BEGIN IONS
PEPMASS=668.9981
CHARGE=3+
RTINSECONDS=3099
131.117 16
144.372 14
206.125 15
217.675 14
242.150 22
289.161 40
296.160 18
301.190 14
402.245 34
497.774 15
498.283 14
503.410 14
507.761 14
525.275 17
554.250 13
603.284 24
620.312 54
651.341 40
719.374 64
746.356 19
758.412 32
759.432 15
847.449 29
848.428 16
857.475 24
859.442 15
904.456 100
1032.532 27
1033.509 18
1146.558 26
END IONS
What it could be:
  IQC(+57.02)SVSALNQGQVW(+31.99)IGGR, probability 90%
Modified residues: carbamidomethylation on C3 and dioxidation on W14 | Molecular formula: C84H137N27O28S | Error: -6.1 ppm | Matched intensity: 58% | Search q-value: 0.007 | Taxon: Homo sapiens | Measured neutral mass: 2003.972 Da
Fragment assignments: 904.456 -> y8, 719.374 -> y6, 620.312 -> y5, 289.161 -> y3, 402.245 -> y4, 847.449 -> y7, 1032.532 -> y9, 1146.558 -> y10, 603.284 -> y5-NH3, 242.150 -> b2, 746.356 -> b7, 859.442 -> b8

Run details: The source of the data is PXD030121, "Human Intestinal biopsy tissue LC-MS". The material is from Homo sapiens. The sample: material: colon biopsy tissue; clinical group: severe ulcerative colitis; treatment: none (no infliximab history). Enzymatic digestion was performed using trypsin. Acquisition details: instrument Orbitrap Exploris 480, fragmentation HCD.